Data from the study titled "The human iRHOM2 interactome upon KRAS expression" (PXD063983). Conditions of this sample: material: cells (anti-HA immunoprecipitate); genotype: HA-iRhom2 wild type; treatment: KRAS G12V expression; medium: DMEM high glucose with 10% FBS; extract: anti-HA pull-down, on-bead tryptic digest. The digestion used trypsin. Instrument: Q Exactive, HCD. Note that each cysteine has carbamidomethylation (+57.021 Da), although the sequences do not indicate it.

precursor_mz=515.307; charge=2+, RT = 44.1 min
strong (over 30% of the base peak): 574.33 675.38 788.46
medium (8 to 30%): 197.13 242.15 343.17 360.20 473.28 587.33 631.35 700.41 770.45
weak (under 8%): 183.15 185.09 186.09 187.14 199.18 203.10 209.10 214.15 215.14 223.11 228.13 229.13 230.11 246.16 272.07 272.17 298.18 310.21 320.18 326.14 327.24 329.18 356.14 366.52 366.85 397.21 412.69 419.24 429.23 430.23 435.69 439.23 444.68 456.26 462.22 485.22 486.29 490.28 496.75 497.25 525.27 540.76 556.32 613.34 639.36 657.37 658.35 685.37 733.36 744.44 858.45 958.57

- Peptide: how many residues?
  10 residues long.

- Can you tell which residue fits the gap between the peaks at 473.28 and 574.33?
  Measured gap 101.05 versus residue mass 101.05: a match to threonine (T).

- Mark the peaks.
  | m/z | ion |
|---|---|
| 246.16 | y2 |
| 360.20 | y3 |
| 473.28 | y4 |
| 574.33 | y5 |
| 675.38 | y6 |
| 788.46 | y7 |
| 958.57 | y9 |
| 242.15 | b3 |
| 229.13 | y2-NH3 |
| 343.17 | y3-NH3 |
| 456.26 | y4-NH3 |
| 556.32 | y5-H2O |
| 657.37 | y6-H2O |
| 658.35 | y6-NH3 |
| 770.45 | y7-H2O |
| 214.15 | a3 |
| 185.09 | internal TT-H2O |
| 186.09 | internal NA |
| 187.14 | internal LT-CO |
| 197.13 | internal LT-H2O |
| 203.10 | internal TT |
| 215.14 | internal LT |
| 228.13 | internal LN |
| 329.18 | internal TLN |
| 430.23 | internal TTLN |

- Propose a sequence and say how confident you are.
  AGILTTLNAR
Probability correct: 99%

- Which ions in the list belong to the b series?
  b3.

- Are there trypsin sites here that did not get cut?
  It has none.

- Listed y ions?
  y2, y3, y4, y5, y6, y7 and y9.